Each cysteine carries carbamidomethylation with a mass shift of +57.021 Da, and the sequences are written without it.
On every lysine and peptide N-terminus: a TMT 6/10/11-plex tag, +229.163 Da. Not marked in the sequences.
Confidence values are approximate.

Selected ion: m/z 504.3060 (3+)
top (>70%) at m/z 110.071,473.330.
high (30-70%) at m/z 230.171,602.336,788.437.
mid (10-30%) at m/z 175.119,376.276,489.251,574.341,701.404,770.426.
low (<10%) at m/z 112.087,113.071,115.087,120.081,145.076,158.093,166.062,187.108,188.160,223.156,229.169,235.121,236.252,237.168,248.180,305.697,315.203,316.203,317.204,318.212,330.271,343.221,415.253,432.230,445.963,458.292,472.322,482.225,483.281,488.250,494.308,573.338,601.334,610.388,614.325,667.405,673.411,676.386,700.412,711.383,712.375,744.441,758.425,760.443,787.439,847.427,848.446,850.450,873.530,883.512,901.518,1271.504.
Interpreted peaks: immonium H (110.071), VS internal (187.108), cleaved tag (230.171), HP internal (235.121), y2 2+ (237.168), y3 2+ (305.697), b1 (317.204), y1 (376.276), b2 (432.230), y2 (473.330), b3 (489.251), a4 (574.341), b4 (602.336), y3 (610.388), a5 (673.411), b5 (701.404), a6 (760.443), b6-H2O (770.426), b6 (788.437), a7 (873.530), b7-H2O (883.512), b7 (901.518)
Best candidate: SDGLVSIHPK (0.99)
Modified residues: only the fixed ones
Formula: C62[13C]8H117N15[15N]2O19
Share of listed intensity explained: 79%
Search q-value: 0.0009
Protein: ATP-dependent DNA/RNA helicase DHX36 (Dhx36, Q8VHK9)
Location: 856-865
Organism: Mus musculus
Neutral mass: 1509.896 Da
Order taken from the database: none

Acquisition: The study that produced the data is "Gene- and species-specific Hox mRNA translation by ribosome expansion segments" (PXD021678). This one is from Mus musculus. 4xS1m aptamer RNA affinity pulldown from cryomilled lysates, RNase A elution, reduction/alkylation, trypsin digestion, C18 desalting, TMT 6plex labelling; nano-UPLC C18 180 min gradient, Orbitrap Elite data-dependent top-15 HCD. Digestion of the proteins employed trypsin. The measurements used LTQ Orbitrap Elite as the mass spectrometer and HCD for fragmentation.